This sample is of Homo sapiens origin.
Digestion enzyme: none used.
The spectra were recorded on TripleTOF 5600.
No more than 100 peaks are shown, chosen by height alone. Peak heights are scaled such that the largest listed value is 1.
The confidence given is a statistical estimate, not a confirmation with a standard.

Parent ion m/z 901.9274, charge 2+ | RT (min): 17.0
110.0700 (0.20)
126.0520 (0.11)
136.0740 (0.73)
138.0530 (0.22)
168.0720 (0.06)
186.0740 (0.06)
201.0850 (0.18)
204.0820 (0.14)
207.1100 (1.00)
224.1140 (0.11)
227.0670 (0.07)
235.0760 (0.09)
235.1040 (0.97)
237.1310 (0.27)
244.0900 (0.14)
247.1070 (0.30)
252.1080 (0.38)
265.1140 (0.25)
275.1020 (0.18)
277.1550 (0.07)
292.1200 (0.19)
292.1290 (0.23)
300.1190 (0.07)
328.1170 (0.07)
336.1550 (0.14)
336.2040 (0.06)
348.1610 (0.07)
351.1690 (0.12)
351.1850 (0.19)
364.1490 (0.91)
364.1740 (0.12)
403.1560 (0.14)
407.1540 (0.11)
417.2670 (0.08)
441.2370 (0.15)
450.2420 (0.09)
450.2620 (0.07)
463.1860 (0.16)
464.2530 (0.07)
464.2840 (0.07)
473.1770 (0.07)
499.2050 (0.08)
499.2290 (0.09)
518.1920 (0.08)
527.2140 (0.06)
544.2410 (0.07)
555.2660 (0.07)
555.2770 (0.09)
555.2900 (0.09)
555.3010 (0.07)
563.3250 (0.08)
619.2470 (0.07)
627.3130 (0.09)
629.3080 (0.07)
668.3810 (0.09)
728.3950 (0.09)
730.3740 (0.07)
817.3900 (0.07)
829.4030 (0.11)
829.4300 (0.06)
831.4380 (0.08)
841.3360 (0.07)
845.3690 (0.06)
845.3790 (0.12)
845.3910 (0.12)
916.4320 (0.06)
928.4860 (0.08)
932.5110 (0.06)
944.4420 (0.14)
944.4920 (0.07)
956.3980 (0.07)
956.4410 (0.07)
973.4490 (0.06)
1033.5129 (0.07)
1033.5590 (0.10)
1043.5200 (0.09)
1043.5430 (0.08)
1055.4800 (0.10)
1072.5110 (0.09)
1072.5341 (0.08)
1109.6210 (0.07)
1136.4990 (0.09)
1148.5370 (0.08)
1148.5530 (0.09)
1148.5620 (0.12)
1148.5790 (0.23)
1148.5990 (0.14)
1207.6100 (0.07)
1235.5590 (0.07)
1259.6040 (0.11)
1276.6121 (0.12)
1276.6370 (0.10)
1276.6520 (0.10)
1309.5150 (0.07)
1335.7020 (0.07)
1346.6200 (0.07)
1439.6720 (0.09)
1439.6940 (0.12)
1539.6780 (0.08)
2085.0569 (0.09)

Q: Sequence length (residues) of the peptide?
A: Residue count: 15.

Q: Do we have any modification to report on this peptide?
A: No reportable modification.

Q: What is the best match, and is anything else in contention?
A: YAEYQDTTYINHVVS
Conf.: 0.99

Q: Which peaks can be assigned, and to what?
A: 110.0700 -> imm H | 136.0740 -> imm Y | 207.1100 -> a(2)+ | 235.1040 -> b(2)+ | 336.1550 -> a(3)+ | 336.2040 -> HVV internal | 364.1490 -> b(3)+ | 407.1540 -> YQD internal | 441.2370 -> y(4)+ | 450.2420 -> NHVV internal | 527.2140 -> b(4)+ | 555.2900 -> y(5)+ | 668.3810 -> y(6)+ | 831.4380 -> y(7)+ | 1033.5129 -> y(9)+ | 1148.5620 -> y(10)+ | 1259.6040 -> y(11)-NH3+ | 1276.6121 -> y(11)+ | 1439.6720 -> y(12)+

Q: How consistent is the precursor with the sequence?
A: Taking 901.9152 as the calculated m/z, the error equals +13.5 ppm.

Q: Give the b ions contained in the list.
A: b2, b3 and b4.

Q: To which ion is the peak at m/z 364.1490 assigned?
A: The ion b(3)+ accounts for m/z 364.1490: the first 3 residues (YAE), charge 1+.